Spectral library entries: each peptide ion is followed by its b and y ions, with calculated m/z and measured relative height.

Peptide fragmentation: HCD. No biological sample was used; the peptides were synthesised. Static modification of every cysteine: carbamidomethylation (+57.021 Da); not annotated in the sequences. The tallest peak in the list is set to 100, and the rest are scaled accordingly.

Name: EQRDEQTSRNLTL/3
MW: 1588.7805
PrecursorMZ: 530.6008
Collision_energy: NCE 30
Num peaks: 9
132.102 64 y1
233.150 36 y2
622.784 64 b10 2+
658.279 14 b5
666.847 7 y11 2+
679.326 100 b11 2+
703.410 21 y6
729.850 93 b12 2+
804.457 21 y7

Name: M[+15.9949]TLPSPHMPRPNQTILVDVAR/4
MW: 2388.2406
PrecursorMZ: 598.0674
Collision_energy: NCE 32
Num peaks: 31
175.119 19 y1
246.156 6 y2
249.090 34 b2
280.164 8 y5 2+
345.224 40 y3
362.174 11 b3
390.689 2 b7 2+
460.251 57 y4
501.911 4 b13 3+
535.594 4 b14 3+
546.259 4 b5
559.320 62 y5
582.986 19 y15 3+
615.337 49 y16 3+
644.348 28 y17 3+
672.404 74 y6
676.698 66 y18 3+
682.348 15 b18 3+
714.393 32 y19 3+
715.371 6 b19 3+
739.926 100 y13 2+
785.488 11 y7
802.887 6 b14 2+
805.446 51 y14 2+
859.429 8 b15 2+
873.975 25 y15 2+
886.536 6 y8
922.502 25 y16 2+
966.018 11 y17 2+
1014.544 15 y18 2+
1023.019 6 b18 2+

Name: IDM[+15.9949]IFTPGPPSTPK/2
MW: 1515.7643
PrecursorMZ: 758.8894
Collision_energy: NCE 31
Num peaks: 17
147.113 3 y1
229.118 7 b2
244.166 20 y2
345.213 2 y3
376.154 65 b3
390.716 1 y8 2+
432.245 1 y4
489.238 6 b4
529.298 4 y5
626.351 24 y6
636.306 3 b5
683.372 13 y7
737.354 2 b6
780.425 100 y8
881.473 33 y9
1028.541 32 y10
1141.625 8 y11

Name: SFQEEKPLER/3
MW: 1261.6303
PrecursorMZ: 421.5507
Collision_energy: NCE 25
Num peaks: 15
175.119 10 y1
235.108 25 b2
257.653 13 y4 2+
304.162 4 y2
321.700 8 y5 2+
363.166 4 b3
386.222 8 y6 2+
417.246 6 y3
450.743 17 y7 2+
514.298 79 y4
514.772 100 y8 2+
588.306 27 y9 2+
642.393 8 y5
771.436 10 y6
900.479 4 y7

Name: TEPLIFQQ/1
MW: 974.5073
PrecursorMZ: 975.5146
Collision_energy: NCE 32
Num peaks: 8
147.076 21 y1
231.098 43 b2
275.135 44 y2
328.150 80 b3
422.203 49 y3
441.234 100 b4
554.318 57 b5
745.424 82 y6

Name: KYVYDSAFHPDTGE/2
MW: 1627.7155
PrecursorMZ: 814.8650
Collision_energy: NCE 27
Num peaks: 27
148.060 3 y1
205.082 3 y2
292.166 21 b2
306.130 10 y3
391.234 27 b3
421.157 3 y4
518.209 100 y5
554.297 10 b4
556.264 6 b9 2+
604.790 1 b10 2+
655.268 24 y6
662.304 27 b11 2+
669.324 15 b5
712.828 12 b12 2+
741.338 10 b13 2+
750.818 2 y13 2+
756.356 3 b6
802.337 9 y7
827.393 7 b7
873.374 7 y8
960.406 21 y9
974.462 15 b8
1075.433 20 y10
1111.521 52 b9
1238.496 35 y11
1337.564 26 y12
1500.628 8 y13

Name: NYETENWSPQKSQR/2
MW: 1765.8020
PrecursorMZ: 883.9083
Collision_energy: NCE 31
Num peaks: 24
175.119 12 y1
278.114 48 b2
303.178 9 y2
390.210 39 y3
407.156 33 b3
508.204 12 b4
518.305 12 y4
565.789 9 y9 2+
630.310 9 y10 2+
637.246 6 b5
646.363 6 y5
680.834 33 y11 2+
743.416 97 y6
745.355 36 y12 2+
751.289 6 b6
826.887 18 y13 2+
830.448 100 y7
937.369 12 b7
1016.527 42 y8
1024.401 6 b8
1130.570 45 y9
1259.613 21 y10
1360.660 33 y11
1489.703 15 y12

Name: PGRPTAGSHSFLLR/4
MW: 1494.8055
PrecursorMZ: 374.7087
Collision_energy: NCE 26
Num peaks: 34
156.095 2 b3 2+
175.119 36 y1
255.145 2 b5 2+
274.681 3 y4 2+
287.816 31 b9 3+
288.203 23 y2
290.664 3 b6 2+
311.183 2 b3
316.826 19 b10 3+
318.197 2 y5 2+
319.174 7 b7 2+
362.690 11 b8 2+
365.849 4 b11 3+
386.727 9 y6 2+
395.884 2 y11 3+
401.287 68 y3
430.243 3 y7 2+
431.220 16 b9 2+
447.918 2 y12 3+
458.754 5 y8 2+
466.925 100 y13 3+
474.736 12 b10 2+
494.272 8 y9 2+
509.283 2 b5
544.796 2 y10 2+
548.270 4 b11 2+
548.355 63 y4
580.320 2 b6
593.322 6 y11 2+
604.812 1 b12 2+
635.388 68 y5
637.342 9 b7
724.374 16 b8
772.446 2 y6

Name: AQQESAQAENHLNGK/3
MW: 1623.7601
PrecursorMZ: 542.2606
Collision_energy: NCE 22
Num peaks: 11
200.103 32 b2
318.177 1 y3
328.162 5 b3
441.725 2 y8 2+
457.204 2 b4
505.754 2 y9 2+
541.273 5 y10 2+
584.789 16 y11 2+
649.310 28 y12 2+
713.339 100 y13 2+
882.443 2 y8